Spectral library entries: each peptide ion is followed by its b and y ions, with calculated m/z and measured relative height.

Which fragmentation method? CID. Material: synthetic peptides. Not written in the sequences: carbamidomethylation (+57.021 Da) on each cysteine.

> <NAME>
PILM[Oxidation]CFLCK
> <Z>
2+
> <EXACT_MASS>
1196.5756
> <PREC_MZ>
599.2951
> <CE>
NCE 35
ProductMz, rel. int., Ion
211.144, 0.19, b2
307.143, 0.17, y2
324.228, 0.10, b3
420.228, 0.09, y3
437.685, 0.01, y6 2+
471.264, 0.09, b4
494.227, 0.19, y7 2+
550.769, 0.05, y8 2+
567.296, 0.88, y4
631.294, 0.03, b5
727.327, 0.28, y5
778.363, 0.10, b6
874.362, 0.39, y6
891.447, 0.18, b7
987.446, 1.00, y7
1051.477, 0.13, b8
1100.530, 0.07, y8
//

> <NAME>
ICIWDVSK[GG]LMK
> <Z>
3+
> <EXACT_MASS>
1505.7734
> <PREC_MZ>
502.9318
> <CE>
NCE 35
ProductMz, rel. int., Ion
147.113, 0.07, y1
274.122, 0.38, b2
278.153, 0.23, y2
317.191, 0.06, y4 2+
360.707, 0.38, y5 2+
387.206, 0.21, b3
391.237, 0.29, y3
410.241, 1.00, y6 2+
467.755, 0.15, y7 2+
558.779, 0.13, b8 2+
560.795, 0.27, y8 2+
573.285, 0.09, b4
615.321, 0.16, b9 2+
617.337, 0.93, y9 2+
633.375, 0.43, y4
680.841, 0.09, b10 2+
688.312, 0.86, b5
697.352, 0.84, y10 2+
720.407, 0.82, y5
787.381, 0.30, b6
819.476, 0.05, y6
874.413, 0.04, b7
934.503, 0.08, y7
1116.551, 0.01, b8
1120.582, 0.02, y8
//

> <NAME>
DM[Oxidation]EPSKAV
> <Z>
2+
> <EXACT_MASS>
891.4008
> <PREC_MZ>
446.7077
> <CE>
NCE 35
ProductMz, rel. int., Ion
189.123, 0.23, y2
263.070, 0.47, b2
317.218, 0.05, y3
352.650, 0.09, b6 2+
388.168, 0.46, b7 2+
389.194, 0.06, y7 2+
392.112, 0.59, b3
404.250, 0.04, y4
489.165, 0.02, b4
501.303, 1.00, y5
576.197, 0.06, b5
630.346, 0.62, y6
704.292, 0.42, b6
775.329, 0.79, b7
777.381, 0.01, y7
//

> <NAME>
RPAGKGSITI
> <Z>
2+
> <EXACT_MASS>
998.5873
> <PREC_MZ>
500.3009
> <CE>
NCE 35
ProductMz, rel. int., Ion
233.150, 0.48, y2
254.161, 0.10, b2
255.661, 0.03, b5 2+
284.172, 0.03, b6 2+
325.198, 0.15, b3
327.688, 0.06, b7 2+
338.205, 0.03, y7 2+
346.234, 0.07, y3
382.220, 0.10, b4
384.230, 0.48, b8 2+
422.250, 0.16, y9 2+
433.266, 0.01, y4
434.754, 0.70, b9 2+
510.315, 0.31, b5
567.336, 0.21, b6
618.382, 0.03, y6
654.368, 0.15, b7
675.404, 0.04, y7
746.441, 0.03, y8
767.452, 1.00, b8
843.493, 0.28, y9
868.500, 0.03, b9
//

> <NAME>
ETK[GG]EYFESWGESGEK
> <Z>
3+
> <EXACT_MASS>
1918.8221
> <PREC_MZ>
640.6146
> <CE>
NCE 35
ProductMz, rel. int., Ion
210.608, 0.02, y4 2+
276.155, 0.01, y2
301.643, 0.02, b4 2+
333.177, 0.05, y3
396.680, 0.10, y7 2+
420.209, 0.13, y4
440.196, 0.23, y8 2+
456.709, 0.03, b6 2+
473.235, 0.02, b3
504.717, 0.10, y9 2+
521.230, 0.04, b7 2+
549.251, 0.16, y5
564.746, 0.05, b8 2+
578.251, 0.12, y10 2+
602.278, 0.06, b4
606.273, 1.00, y6
657.786, 0.09, b9 2+
659.783, 0.04, y11 2+
686.296, 0.04, b10 2+
724.304, 0.06, y12 2+
750.818, 0.06, b11 2+
765.341, 0.04, b5
792.352, 0.28, y7
794.334, 0.07, b12 2+
822.844, 0.03, b13 2+
845.373, 0.19, y13 2+
879.384, 0.29, y8
887.366, 0.06, b14 2+
895.897, 0.13, y14 2+
912.410, 0.03, b6
1008.427, 0.06, y9
1041.452, 0.05, b7
1128.484, 0.02, b8
//

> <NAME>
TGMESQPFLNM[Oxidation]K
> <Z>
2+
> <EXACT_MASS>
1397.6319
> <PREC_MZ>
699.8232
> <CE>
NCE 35
ProductMz, rel. int., Ion
290.117, 0.03, b3
294.148, 0.05, y2
383.202, 0.04, y6 2+
408.191, 0.24, y3
419.159, 0.12, b4
447.231, 0.02, y7 2+
490.747, 0.02, y8 2+
506.192, 0.05, b5
521.275, 0.12, y4
555.268, 0.05, y9 2+
620.789, 0.13, y10 2+
634.250, 0.29, b6
649.299, 0.08, y11 2+
668.344, 0.26, y5
731.303, 0.03, b7
765.396, 1.00, y6
878.371, 0.04, b8
893.455, 0.05, y7
980.487, 0.21, y8
991.455, 0.16, b9
1105.498, 0.03, b10
1109.530, 0.08, y9
1252.534, 0.03, b11
//

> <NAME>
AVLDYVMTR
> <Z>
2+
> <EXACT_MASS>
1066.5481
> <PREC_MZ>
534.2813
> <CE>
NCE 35
ProductMz, rel. int., Ion
171.113, 0.21, b2
175.119, 0.05, y1
253.641, 0.06, y4 2+
276.167, 0.17, y2
284.197, 0.15, b3
335.173, 0.01, y5 2+
392.687, 0.02, y6 2+
399.224, 0.17, b4
407.207, 0.39, y3
449.229, 0.64, y7 2+
498.763, 0.13, y8 2+
506.276, 0.47, y4
562.287, 0.19, b5
661.356, 0.21, b6
669.339, 0.38, y5
784.366, 0.58, y6
792.396, 0.13, b7
893.444, 0.05, b8
897.450, 1.00, y7
996.518, 0.01, y8
//